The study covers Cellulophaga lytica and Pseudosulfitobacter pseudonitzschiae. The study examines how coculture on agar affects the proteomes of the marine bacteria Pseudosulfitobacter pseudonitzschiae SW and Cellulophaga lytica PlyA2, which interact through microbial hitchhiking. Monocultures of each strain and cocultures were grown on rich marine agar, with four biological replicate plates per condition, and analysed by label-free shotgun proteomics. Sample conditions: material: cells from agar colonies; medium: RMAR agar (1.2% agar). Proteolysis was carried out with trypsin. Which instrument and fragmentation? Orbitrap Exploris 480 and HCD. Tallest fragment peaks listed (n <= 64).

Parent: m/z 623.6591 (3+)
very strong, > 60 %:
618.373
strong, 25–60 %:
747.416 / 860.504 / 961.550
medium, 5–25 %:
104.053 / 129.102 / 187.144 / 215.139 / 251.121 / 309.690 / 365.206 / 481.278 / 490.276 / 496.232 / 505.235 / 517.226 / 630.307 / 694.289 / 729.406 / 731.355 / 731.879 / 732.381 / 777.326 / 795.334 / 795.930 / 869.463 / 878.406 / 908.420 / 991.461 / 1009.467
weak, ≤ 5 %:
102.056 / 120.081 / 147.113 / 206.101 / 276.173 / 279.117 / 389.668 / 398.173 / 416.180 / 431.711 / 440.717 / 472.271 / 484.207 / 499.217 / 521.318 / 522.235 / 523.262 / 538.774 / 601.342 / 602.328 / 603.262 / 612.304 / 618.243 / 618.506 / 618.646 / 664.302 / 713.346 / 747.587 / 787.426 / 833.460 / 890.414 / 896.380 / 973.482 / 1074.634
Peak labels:
102.056,immonium E
104.053,immonium M
120.081,immonium F
129.102,y_1-18
147.113,y_1
187.144,internal TI-28
215.139,internal TI
251.121,a_2
276.173,internal FK
279.117,b_2
309.690,y_5^2
365.206,y_6-18^2
398.173,b_7^2
416.180,internal KDGD
472.271,y_8-18^2
481.278,y_8^2
496.232,b_9-18^2
505.235,b_9^2
521.318,y_4
522.235,b_4
601.342,y_5-17
618.373,y_5
694.289,b_6
729.406,y_6-18
731.879,y_13^2
732.381,y_13^2+i
747.416,y_6
777.326,b_7-18
795.334,b_7
795.930,y_14^2
860.504,y_7
869.463,y_15^2
890.414,b_8-18
908.420,b_8
961.550,y_8
991.461,b_9-18
1009.467,b_9
1074.634,y_9
Likeliest peptide: MFKDGDTITIEPFRAK, secure, 99%
Precursor neutral mass: 1867.955 Da